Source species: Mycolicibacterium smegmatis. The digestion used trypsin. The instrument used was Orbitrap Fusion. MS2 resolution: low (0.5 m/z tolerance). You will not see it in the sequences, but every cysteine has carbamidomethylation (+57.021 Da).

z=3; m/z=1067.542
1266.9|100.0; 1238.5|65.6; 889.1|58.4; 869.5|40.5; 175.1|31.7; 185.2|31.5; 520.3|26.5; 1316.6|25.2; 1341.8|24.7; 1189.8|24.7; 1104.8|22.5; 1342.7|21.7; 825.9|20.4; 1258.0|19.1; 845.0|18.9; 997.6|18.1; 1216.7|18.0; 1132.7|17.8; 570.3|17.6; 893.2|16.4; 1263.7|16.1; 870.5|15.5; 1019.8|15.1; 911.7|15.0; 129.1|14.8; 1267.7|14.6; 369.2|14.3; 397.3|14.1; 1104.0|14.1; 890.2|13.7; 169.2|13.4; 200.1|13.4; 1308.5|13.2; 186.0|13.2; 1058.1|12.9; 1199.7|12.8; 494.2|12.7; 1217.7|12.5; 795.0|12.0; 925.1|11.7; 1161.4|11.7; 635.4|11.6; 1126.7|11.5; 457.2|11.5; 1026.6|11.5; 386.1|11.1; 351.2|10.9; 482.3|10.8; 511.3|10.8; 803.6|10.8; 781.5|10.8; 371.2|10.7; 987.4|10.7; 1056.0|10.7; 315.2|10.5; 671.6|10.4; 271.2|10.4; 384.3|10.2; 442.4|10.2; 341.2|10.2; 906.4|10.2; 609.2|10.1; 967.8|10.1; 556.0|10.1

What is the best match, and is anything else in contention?
LAAQGEVGPGGGPAGDLYVEVHEKPHDVFVR, firm, 99%

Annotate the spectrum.
175.1 → y1
520.3 → y4
635.4 → y5
869.5 → y7
997.6 → y8
1126.7 → y9
1263.7 → y10
1104.0 → y19 2+
1132.7 → y20 2+
1161.4 → y21 2+
1189.8 → y22 2+
1238.5 → y23 2+
1266.9 → y24 2+
845.0 → y24 3+
185.2 → b2
384.3 → b4
570.3 → b6
1316.6 → y25 2+ or b16-H2O
870.5 → y7 13C